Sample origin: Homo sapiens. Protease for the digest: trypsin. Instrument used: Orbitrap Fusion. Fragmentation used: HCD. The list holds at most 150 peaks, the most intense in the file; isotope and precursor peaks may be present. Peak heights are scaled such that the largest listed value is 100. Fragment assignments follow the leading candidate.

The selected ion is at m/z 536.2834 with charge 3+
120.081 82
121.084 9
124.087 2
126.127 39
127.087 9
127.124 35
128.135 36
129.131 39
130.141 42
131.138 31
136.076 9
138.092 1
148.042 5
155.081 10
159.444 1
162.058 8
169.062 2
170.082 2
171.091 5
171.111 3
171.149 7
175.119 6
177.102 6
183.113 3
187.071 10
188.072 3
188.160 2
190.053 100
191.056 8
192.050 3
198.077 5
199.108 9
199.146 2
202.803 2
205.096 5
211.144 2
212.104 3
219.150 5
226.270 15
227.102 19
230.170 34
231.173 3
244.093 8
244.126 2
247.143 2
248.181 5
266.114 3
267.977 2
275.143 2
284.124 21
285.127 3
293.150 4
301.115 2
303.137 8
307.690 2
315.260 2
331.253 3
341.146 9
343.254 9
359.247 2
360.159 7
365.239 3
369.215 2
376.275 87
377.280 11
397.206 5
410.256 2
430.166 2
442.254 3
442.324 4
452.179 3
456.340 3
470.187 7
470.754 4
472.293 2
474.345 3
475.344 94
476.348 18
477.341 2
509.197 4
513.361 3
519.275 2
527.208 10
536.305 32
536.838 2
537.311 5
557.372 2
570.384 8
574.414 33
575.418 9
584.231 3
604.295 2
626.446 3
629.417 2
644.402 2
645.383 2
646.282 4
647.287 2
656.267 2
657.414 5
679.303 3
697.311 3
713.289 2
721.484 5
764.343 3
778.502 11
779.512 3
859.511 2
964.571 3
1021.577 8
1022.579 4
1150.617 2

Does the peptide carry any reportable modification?
Yes. Mods: acetylation on the N-terminus, oxidation on M1 and a TMT 6/10/11-plex tag on K13.

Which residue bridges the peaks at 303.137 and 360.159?
Observed difference: 57.022. Matching residue: glycine (G). Residue mass: 57.021.

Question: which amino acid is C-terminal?
Lysine, symbol K.

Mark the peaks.
376.28 -> y1 | 475.34 -> y2 | 574.41 -> y3 | 721.48 -> y4 | 778.50 -> y5 | 964.57 -> y7 | 1021.58 -> y8 | 1150.62 -> y9 | 190.05 -> b1 | 303.14 -> b2 | 360.16 -> b3 | 359.25 -> y1-NH3 | 162.06 -> a1 | 275.14 -> a2 | 127.09 -> GP-CO internal | 155.08 -> GP internal | 169.06 -> EG-H2O internal | 171.11 -> LG internal | 171.15 -> VV-CO internal | 177.10 -> GF-CO internal | 187.07 -> EG internal | 199.11 -> PE-CO internal | 199.15 -> VV internal | 205.10 -> GF internal | 219.15 -> FV-CO internal | 227.10 -> PE internal | 244.09 -> EGG internal | 247.14 -> FV internal | 266.11 -> GPE-H2O internal | 284.12 -> GPE internal | 301.12 -> GGEG internal | 341.15 -> GPEG internal | 397.21 -> LGPE internal | 470.19 -> PEGGE internal | 527.21 -> PEGGEG internal | 120.08 -> F immonium | 230.17 -> whole tag | 126.13 -> reporter | 127.12 -> reporter | 128.14 -> reporter | 129.13 -> reporter | 130.14 -> reporter | 131.14 -> reporter | 121.08 -> F immonium 13C | 191.06 -> b1 13C | 231.17 -> whole tag 13C | 285.13 -> GPE internal 13C | 377.28 -> y1 13C | 476.35 -> y2 13C | 575.42 -> y3 13C | 779.51 -> y5 13C | 1022.58 -> y8 13C

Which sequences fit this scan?
[Acetyl]-M[Oxidation]LGPEGGEGFVVK[TMT6plex]
Certainty: 99%
Runners-up: none found

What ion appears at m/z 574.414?
For m/z 574.414, the assignment is y3: the last 3 residues (VVK), charge 1+.

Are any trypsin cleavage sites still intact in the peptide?
It has none.